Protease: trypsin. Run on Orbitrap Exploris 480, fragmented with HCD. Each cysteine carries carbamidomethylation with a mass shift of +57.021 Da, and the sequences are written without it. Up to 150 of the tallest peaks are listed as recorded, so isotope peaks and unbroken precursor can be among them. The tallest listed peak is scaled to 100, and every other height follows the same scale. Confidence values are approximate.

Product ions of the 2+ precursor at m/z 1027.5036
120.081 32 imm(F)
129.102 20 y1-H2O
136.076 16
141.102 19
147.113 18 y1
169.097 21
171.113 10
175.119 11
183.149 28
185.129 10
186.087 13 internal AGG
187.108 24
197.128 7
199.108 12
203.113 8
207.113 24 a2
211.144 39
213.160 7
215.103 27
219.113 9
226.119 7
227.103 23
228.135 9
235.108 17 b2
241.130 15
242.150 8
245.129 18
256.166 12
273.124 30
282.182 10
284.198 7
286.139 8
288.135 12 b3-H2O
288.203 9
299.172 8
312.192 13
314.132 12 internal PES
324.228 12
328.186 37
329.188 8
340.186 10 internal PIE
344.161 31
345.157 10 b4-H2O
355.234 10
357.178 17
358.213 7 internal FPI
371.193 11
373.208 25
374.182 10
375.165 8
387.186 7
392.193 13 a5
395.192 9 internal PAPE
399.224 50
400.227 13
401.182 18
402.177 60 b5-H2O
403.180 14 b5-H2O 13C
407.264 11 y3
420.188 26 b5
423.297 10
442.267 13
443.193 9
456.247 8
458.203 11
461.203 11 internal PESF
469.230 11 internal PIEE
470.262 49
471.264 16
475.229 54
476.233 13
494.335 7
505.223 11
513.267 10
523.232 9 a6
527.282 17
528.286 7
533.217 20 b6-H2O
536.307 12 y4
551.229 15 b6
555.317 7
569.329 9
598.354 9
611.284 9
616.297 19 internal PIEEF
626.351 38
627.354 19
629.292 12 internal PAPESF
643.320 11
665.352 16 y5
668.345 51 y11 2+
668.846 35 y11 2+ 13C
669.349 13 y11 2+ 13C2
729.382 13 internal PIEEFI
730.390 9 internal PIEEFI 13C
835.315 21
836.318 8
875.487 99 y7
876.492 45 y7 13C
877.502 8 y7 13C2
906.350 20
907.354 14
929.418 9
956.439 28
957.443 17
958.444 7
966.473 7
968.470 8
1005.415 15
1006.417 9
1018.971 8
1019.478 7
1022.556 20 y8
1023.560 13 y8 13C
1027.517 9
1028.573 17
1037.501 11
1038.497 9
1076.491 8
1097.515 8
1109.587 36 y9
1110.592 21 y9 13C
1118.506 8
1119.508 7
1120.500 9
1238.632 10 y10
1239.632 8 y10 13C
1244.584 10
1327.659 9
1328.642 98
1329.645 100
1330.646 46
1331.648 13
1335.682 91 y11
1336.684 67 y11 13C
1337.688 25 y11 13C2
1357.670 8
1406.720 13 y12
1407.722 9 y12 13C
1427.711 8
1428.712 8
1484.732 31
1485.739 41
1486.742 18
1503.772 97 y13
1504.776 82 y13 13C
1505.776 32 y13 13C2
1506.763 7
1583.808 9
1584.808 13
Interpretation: SFAGGMPAPESFPIEEFIK
Confidence: secure
Modifications: none
Molecular formula: C96H140N20O28S
Explained intensity: 42%
Bonds covered: 13 of 18
Cleavage: one end was not made by the enzyme